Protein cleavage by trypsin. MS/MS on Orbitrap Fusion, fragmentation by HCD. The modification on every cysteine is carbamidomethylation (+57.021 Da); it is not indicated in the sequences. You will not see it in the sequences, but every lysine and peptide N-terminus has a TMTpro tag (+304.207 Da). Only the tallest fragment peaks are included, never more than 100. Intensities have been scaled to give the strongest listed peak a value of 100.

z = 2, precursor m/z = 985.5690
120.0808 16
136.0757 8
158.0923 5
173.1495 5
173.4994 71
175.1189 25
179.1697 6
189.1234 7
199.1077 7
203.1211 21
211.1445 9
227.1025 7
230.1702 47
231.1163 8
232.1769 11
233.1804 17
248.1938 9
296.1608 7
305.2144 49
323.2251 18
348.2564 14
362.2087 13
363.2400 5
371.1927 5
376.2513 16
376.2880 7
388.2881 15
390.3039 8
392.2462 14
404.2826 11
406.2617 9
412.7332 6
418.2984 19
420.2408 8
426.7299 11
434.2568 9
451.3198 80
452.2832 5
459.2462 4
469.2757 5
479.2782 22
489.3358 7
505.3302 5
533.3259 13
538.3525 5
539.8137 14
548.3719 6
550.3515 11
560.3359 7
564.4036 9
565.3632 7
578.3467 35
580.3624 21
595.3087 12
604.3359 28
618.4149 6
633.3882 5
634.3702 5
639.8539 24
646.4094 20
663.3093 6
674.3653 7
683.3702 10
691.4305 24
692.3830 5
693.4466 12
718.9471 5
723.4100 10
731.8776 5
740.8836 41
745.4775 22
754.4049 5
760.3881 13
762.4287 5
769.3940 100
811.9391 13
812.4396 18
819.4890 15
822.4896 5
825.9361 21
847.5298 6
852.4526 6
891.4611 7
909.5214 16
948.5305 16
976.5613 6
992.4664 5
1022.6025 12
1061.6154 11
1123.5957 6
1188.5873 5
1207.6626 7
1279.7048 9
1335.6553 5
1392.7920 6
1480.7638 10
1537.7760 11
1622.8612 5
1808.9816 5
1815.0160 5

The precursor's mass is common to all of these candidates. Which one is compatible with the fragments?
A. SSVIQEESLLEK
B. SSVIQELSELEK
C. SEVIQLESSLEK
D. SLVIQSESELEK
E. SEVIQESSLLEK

The answer is B. Count the b and y ions that match: 12 for A, 15 for B, 4 for C, 8 for D and 4 for E.

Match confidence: firm, 99%
Assigned peaks: 305.2144 = cleaved tag, 371.1927 = IQE internal, 392.2462 = b1, 451.3198 = y1, 479.2782 = b2, 550.3515 = a3, 560.3359 = b3-H2O, 578.3467 = b3, 580.3624 = y2, 691.4305 = b4, 693.4466 = y3, 819.4890 = b5, 822.4896 = y4, 909.5214 = y5, 948.5305 = b6, 976.5613 = precursor-H2O++, 1022.6025 = y6, 1061.6154 = b7, 1279.7048 = y8, 1392.7920 = y9